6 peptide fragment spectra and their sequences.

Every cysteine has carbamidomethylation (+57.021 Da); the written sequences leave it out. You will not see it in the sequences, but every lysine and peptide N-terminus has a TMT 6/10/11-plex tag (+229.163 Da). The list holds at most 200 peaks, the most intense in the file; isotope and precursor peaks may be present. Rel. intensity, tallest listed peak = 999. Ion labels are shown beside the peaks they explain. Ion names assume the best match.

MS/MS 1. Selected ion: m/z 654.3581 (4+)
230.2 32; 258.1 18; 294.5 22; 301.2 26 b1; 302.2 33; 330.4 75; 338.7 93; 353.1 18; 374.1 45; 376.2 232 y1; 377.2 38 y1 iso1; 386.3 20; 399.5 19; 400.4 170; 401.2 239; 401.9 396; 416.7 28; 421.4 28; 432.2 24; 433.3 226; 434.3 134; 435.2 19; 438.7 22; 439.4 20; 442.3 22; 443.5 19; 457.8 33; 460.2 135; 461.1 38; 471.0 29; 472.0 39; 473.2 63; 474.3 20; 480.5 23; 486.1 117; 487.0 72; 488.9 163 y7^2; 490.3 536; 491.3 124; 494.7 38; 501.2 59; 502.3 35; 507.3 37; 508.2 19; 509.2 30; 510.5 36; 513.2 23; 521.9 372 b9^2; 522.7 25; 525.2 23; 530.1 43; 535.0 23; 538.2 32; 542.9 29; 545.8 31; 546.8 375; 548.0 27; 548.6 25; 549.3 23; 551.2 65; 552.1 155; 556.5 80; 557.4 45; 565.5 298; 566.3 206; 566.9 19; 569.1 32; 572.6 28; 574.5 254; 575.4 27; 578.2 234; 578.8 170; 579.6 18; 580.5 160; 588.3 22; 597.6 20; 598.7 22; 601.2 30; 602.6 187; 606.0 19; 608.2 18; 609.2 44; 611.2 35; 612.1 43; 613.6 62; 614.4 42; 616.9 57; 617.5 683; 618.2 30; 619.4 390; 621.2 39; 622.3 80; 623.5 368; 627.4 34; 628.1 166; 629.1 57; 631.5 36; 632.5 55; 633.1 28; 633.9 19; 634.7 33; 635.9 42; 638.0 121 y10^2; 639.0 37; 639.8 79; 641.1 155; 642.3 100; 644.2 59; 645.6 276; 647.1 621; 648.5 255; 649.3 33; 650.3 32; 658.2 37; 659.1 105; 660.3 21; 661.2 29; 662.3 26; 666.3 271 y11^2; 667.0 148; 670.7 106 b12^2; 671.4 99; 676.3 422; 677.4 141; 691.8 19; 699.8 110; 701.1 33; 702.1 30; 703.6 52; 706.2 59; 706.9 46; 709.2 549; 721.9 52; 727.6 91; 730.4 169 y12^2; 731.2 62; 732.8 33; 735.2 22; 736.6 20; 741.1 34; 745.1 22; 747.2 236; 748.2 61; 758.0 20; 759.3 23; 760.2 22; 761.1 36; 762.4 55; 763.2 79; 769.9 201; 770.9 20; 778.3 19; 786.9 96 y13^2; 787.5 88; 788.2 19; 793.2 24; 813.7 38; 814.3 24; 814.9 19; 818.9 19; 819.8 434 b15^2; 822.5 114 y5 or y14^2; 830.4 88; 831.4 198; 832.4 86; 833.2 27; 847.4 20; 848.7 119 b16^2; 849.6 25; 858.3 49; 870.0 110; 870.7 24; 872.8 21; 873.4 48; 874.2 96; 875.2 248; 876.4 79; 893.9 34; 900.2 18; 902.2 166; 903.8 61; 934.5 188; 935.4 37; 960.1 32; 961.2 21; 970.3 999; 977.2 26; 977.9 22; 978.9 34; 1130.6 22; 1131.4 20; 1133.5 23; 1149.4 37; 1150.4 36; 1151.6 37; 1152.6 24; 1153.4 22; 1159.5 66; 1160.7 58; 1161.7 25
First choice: AQNSAAQAAIQGALNGPDHPPK
Certainty: 90%
Other candidates: n/a
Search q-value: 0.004
From protein: Neuron navigator 3 (Nav3, Q80TN7)
Protein's organism: Mus musculus
Precursor neutral mass: 2613.403 Da
Order taken from the database: Q2-A9, A13-N15, P17-P21

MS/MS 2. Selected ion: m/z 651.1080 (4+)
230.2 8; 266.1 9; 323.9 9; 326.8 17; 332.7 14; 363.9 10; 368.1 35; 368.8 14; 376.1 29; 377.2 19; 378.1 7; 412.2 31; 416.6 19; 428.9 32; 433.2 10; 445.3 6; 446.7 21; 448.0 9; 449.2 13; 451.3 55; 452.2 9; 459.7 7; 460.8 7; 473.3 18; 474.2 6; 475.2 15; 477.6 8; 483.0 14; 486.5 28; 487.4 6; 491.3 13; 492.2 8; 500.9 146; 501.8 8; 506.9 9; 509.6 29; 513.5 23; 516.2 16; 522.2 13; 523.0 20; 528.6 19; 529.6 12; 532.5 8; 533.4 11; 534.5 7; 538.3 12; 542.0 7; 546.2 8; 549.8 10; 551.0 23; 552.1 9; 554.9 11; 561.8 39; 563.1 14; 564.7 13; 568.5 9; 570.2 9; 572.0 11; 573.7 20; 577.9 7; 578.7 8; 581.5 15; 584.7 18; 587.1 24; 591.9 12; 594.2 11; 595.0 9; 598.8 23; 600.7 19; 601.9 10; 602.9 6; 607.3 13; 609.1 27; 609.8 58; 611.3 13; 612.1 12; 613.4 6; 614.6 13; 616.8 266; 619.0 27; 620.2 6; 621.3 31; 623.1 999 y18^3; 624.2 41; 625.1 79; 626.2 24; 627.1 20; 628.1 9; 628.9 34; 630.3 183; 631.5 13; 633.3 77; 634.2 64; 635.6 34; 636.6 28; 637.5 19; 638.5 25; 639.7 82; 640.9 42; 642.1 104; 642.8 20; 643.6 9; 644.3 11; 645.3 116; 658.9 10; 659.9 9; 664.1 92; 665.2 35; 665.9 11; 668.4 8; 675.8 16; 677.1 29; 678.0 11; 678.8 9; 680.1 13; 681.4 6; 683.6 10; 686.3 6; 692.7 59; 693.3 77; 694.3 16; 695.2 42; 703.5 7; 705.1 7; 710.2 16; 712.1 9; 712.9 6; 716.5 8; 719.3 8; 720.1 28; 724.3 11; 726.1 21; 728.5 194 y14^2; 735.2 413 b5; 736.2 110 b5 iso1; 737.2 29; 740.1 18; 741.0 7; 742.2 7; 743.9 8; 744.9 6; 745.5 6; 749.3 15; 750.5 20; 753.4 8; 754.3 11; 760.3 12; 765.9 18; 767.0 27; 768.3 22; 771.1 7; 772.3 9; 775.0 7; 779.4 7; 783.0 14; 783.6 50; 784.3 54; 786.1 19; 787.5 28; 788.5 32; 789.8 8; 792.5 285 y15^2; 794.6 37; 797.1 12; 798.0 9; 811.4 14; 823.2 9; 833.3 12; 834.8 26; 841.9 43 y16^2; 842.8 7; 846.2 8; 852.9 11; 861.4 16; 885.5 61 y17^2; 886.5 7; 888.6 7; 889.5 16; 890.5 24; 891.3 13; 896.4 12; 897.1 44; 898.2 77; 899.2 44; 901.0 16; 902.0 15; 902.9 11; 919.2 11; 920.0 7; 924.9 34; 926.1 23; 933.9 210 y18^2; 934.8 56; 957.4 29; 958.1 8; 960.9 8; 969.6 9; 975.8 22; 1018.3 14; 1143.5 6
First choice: AYSLAPSVQAPLHVNGDGGIHIR
Certainty: 99%
Other candidates: n/a
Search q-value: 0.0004
From protein: Sorbin and SH3 domain containing 1 (Sorbs1, A0A5F8MPJ2)
Protein's organism: Mus musculus
Precursor neutral mass: 2600.403 Da
Order taken from the database: A1-A5, A10-R23

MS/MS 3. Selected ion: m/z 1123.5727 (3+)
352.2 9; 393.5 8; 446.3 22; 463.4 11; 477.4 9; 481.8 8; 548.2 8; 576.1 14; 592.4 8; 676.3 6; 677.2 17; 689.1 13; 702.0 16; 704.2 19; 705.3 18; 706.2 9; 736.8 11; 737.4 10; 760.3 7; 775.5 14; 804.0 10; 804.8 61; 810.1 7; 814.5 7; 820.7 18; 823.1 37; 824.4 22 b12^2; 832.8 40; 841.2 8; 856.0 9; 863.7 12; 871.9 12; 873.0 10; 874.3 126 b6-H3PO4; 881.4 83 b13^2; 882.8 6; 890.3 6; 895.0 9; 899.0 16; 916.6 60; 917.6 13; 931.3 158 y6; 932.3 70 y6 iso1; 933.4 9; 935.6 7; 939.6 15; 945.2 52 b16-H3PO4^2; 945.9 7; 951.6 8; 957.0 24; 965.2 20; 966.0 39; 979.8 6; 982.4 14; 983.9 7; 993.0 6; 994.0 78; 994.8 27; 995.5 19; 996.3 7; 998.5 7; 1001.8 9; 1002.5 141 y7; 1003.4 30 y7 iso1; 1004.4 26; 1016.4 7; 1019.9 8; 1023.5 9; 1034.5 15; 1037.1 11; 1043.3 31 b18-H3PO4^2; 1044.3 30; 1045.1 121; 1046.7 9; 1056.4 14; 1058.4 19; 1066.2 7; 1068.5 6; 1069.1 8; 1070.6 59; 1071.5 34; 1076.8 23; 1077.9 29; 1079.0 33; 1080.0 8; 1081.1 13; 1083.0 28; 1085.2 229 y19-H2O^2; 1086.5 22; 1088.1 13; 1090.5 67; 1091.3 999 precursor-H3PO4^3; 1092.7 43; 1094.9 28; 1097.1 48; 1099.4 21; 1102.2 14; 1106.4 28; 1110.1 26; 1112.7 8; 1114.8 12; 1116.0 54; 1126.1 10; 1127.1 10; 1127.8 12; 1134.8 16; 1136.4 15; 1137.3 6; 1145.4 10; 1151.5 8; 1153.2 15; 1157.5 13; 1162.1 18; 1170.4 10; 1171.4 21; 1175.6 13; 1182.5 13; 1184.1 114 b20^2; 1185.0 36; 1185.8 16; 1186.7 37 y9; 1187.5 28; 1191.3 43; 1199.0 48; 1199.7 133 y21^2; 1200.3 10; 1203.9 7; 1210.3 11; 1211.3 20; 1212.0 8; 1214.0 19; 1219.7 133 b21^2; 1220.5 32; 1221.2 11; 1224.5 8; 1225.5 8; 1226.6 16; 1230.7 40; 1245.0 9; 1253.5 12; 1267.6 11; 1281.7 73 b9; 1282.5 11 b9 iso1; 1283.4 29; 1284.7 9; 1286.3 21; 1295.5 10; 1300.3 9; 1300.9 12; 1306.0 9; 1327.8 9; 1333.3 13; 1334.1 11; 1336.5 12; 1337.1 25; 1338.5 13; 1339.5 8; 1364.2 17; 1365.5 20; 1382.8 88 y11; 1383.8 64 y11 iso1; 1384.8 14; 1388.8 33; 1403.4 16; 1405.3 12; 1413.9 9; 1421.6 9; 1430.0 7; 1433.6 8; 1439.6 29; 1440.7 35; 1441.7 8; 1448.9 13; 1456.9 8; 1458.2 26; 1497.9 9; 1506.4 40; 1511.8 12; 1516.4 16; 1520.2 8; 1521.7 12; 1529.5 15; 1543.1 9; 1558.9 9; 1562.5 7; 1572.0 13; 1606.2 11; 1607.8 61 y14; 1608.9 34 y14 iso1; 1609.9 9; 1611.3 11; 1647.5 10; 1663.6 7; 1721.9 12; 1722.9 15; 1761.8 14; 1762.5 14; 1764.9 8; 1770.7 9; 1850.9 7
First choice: SEEETS(ph)PLVTHQNPAGPVAIAPELESK
Certainty: 85%
Other candidates: SEEET(ph)SPLVTHQNPAGPVAIAPELESK (prob. 10%)
Same sequence; the site is what is uncertain.
From protein: Neutral amino acid transporter A (Slc1a4, O35874)
Protein's organism: Mus musculus
Precursor neutral mass: 3367.696 Da
Order taken from the database: S1-S6, P7-V9, T10-Q12, P14-G16, P17-V18, A19-I20, P22-K27

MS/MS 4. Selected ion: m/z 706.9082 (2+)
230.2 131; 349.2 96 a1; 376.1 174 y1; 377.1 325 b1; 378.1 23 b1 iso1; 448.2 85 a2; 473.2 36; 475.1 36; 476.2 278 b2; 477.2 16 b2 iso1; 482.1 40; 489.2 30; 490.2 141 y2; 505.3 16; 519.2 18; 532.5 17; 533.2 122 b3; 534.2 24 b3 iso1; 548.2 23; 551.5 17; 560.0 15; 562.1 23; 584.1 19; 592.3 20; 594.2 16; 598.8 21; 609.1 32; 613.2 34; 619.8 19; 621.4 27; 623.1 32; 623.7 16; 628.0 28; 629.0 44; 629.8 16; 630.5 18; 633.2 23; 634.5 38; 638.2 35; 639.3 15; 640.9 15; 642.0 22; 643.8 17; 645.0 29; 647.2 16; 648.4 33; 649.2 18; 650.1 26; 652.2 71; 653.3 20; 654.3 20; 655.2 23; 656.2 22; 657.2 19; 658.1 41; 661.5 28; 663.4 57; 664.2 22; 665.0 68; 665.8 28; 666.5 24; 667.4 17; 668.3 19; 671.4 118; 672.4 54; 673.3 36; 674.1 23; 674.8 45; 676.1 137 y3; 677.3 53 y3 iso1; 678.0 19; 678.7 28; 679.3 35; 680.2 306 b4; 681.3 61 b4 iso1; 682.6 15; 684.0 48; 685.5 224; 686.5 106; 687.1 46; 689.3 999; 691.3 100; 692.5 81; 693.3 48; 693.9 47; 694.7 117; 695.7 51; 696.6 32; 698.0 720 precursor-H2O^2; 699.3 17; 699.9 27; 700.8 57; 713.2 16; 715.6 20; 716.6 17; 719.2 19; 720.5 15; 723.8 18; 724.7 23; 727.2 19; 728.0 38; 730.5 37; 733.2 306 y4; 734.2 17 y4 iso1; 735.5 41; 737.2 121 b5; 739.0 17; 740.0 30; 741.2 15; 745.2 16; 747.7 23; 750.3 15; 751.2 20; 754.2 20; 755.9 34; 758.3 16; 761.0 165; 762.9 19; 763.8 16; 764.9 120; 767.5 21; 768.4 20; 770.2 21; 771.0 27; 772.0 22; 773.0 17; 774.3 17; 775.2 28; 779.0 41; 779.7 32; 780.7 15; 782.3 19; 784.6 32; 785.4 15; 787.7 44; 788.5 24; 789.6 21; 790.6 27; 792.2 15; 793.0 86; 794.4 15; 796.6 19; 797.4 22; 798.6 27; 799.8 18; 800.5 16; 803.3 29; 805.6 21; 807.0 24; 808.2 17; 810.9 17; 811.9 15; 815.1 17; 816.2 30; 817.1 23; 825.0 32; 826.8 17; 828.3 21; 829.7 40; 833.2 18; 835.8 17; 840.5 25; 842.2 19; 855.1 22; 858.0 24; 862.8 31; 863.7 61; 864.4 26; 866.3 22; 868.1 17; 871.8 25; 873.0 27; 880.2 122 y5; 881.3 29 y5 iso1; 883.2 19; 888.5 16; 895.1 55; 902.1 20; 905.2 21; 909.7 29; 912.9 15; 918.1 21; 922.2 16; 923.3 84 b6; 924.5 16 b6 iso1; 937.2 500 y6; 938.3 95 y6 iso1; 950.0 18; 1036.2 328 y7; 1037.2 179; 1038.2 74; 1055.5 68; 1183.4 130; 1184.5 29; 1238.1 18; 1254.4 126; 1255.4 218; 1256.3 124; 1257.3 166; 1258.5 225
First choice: FVGFGWNK
Certainty: 99%
Other candidates: n/a
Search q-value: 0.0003
Precursor neutral mass: 1411.802 Da
Order taken from the database: none

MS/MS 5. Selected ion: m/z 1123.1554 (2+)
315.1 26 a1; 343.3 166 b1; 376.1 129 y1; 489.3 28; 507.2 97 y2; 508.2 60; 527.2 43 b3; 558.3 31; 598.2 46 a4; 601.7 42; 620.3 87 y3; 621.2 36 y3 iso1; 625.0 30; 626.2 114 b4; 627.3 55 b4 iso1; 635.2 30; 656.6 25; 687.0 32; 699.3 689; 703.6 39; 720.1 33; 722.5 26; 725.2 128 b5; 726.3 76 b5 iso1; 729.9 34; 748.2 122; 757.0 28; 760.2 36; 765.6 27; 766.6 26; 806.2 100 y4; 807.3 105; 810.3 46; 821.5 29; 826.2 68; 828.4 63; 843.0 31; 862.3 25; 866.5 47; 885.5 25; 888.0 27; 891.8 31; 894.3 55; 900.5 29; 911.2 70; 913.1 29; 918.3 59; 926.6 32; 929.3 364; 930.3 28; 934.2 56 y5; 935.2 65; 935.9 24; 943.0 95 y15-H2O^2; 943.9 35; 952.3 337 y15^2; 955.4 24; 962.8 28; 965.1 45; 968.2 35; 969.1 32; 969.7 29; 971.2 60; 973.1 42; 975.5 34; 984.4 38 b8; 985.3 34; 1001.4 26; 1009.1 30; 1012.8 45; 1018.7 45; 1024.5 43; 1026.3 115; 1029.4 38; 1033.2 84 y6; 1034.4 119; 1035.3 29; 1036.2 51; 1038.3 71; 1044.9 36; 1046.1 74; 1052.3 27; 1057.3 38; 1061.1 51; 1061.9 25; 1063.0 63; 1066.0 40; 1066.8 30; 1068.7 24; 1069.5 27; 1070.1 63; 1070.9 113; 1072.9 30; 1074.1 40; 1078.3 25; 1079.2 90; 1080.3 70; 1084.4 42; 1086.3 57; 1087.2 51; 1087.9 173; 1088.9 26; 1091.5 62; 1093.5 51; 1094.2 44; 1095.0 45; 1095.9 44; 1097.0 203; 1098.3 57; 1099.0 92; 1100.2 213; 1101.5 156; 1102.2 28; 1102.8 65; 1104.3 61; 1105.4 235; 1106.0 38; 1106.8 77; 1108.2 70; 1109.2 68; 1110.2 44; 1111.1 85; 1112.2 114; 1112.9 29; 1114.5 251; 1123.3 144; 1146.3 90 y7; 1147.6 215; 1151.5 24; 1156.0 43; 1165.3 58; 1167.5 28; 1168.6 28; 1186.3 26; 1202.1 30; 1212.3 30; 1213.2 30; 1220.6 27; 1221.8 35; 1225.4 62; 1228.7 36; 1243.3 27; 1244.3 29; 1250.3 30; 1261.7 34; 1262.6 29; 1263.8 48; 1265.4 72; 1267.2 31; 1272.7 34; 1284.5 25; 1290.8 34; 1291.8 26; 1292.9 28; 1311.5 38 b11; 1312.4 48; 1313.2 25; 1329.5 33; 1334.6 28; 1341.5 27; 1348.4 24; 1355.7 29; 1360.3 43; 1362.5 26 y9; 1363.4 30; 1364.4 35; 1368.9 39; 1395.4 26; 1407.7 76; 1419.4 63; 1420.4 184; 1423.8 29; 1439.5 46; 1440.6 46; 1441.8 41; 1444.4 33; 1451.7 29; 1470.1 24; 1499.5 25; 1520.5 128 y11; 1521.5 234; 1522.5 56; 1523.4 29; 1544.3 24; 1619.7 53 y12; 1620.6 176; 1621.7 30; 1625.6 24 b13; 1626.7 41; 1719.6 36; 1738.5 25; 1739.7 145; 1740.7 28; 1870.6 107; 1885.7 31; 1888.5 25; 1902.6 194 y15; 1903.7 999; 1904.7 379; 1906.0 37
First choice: IPSVVTGTDIVQWLMK
Certainty: 99%
Other candidates: n/a
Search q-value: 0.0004
From protein: Regulator of G-protein signaling 6 (Rgs6, Q9Z2H2)
Protein's organism: Mus musculus
Precursor neutral mass: 2244.296 Da
Order taken from the database: P2-S3, T6-G7

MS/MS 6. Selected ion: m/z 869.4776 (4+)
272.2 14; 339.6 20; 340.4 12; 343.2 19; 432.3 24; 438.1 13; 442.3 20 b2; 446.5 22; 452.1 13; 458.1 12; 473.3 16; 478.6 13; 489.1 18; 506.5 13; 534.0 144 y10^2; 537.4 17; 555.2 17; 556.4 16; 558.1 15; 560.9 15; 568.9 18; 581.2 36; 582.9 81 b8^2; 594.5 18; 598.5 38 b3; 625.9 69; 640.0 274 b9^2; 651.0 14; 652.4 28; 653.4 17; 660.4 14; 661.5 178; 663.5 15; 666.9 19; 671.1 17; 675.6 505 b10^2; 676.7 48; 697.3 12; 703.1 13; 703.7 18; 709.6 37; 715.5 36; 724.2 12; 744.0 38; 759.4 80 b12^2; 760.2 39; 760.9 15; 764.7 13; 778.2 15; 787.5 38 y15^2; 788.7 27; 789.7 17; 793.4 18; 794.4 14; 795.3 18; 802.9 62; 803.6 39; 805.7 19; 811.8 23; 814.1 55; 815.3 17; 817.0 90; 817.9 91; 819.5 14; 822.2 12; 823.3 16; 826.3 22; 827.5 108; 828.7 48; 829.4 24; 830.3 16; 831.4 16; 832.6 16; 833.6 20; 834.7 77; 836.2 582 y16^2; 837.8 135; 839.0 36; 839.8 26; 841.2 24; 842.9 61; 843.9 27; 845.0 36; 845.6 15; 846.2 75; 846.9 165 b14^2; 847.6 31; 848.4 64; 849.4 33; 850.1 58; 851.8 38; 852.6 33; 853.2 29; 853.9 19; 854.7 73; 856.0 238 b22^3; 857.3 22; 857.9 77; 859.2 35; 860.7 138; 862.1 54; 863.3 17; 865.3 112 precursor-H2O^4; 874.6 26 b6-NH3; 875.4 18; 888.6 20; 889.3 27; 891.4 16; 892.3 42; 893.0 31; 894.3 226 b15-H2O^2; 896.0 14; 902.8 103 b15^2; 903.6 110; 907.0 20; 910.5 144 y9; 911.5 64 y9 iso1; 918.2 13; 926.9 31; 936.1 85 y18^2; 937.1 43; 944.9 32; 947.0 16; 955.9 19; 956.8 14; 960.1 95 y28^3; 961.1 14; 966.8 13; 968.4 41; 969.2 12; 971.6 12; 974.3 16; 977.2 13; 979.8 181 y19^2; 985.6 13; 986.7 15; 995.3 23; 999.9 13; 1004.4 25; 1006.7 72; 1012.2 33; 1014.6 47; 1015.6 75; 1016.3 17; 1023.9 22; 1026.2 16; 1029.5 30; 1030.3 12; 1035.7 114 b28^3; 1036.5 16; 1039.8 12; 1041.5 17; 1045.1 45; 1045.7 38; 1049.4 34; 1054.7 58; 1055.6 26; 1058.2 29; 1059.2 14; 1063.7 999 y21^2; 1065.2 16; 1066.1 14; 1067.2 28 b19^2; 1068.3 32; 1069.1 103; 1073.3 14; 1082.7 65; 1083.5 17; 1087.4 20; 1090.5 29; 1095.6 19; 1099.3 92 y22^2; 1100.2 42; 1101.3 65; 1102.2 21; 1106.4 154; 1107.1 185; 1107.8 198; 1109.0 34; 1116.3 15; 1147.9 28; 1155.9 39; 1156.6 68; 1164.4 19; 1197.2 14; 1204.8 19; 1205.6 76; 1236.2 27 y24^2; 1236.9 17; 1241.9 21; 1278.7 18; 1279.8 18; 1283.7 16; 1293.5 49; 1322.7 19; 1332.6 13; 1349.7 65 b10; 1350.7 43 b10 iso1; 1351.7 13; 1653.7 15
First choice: LVRPPVICNAPASSLPSGSFERPVAANSVPR
Certainty: 99%
Other candidates: n/a
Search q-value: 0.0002
From protein: DBF4-type zinc finger-containing protein 2 homolog (Zdbf2, Q5SS00)
Protein's organism: Mus musculus
Precursor neutral mass: 3473.881 Da
Order taken from the database: L1-V2, P4-I7, P11-A12, S17-S19, F20-E21, P23-S28, V29-R31

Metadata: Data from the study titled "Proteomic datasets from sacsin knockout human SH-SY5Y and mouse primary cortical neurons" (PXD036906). Material from Mus musculus was analysed. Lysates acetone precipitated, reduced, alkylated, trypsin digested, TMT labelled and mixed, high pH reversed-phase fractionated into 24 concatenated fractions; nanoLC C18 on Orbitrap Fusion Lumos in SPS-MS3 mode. The protease here was trypsin. Fragmentation was carried out by CID. Low-resolution MS/MS; allow 0.5 m/z on fragment masses.